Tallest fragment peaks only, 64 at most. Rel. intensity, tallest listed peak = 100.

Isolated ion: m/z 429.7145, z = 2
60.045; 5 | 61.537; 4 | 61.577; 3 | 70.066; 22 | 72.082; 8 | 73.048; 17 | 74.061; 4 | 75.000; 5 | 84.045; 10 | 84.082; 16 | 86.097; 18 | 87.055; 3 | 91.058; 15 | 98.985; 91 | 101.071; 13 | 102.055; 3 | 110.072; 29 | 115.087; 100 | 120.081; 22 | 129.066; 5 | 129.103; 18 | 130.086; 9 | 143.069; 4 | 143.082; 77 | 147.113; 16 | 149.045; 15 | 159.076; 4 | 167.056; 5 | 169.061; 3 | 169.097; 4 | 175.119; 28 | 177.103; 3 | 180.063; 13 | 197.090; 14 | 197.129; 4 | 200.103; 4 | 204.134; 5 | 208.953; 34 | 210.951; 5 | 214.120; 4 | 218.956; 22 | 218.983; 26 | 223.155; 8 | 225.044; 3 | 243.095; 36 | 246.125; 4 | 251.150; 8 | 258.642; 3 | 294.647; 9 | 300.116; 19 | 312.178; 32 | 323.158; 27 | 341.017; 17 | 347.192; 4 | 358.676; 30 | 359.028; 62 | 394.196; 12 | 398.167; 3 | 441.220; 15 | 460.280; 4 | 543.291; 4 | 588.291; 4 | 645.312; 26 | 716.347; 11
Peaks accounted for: 175.119 y1, 312.178 y2, 441.220 y3, 588.291 y4, 294.647 y4²⁺, 645.312 y5, 323.158 y5²⁺, 716.347 y6, 358.676 y6²⁺, 394.196 y7²⁺, 143.082 b2, 214.120 b3, 115.087 a2, 101.071 int AG-CO, 129.066 int AG, 200.103 int AAG, 84.045 imm(E-H2O), 102.055 imm(E), 110.072 imm(H), 120.081 imm(F)
Assignment: AAAGFEHR (99%)
Intensity explained: 44%
Bond coverage: 7 of 7

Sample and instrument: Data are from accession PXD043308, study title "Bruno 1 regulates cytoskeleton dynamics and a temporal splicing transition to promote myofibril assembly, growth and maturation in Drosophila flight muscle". Taxonomy: Drosophila melanogaster. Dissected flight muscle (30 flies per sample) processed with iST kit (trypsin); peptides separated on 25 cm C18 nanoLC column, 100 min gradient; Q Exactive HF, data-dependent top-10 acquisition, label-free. The peptides come from proteins digested with trypsin. Instrument = Q Exactive HF; fragmentation = HCD.